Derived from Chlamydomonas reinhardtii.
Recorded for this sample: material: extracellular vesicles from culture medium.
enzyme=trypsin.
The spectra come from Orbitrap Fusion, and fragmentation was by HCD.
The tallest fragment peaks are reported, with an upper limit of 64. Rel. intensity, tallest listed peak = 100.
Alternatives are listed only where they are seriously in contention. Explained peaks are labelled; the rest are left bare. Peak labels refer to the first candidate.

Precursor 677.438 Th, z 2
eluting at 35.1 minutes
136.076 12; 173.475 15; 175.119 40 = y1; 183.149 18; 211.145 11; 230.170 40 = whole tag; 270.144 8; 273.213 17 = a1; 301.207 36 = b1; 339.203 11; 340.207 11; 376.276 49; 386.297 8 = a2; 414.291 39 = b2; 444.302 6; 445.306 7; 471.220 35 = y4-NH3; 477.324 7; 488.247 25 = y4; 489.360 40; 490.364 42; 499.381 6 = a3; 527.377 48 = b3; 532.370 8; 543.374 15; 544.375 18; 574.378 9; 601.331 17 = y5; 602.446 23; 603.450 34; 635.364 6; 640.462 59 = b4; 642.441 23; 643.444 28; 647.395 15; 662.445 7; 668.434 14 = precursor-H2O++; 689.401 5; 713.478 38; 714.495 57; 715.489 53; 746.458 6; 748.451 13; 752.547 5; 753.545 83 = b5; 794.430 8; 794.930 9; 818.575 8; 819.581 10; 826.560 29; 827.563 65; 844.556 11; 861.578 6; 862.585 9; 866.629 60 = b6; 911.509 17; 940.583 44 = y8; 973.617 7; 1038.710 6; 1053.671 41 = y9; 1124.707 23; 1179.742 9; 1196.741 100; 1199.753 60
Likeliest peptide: (tmt)-ALLLLLPSER
Estimated confidence: firm, 99%
Theoretical neutral mass: 1352.8594 Da | Bonds covered: 7 of 9 | Protein match: ATP-dependent RNA helicase (CHLRE_03g156150v5, A0A2K3DW12) | Taxon: Chlamydomonas reinhardtii | Precursor neutral mass: 1352.861 Da
Likely also present: (tmt)-LEYLYPLYVDGVK(tmt), 3+, precursor 677.39. Ions: y1 376.28, y3 532.37, b3 635.36, y4 647.40, y5 746.46, b5 911.51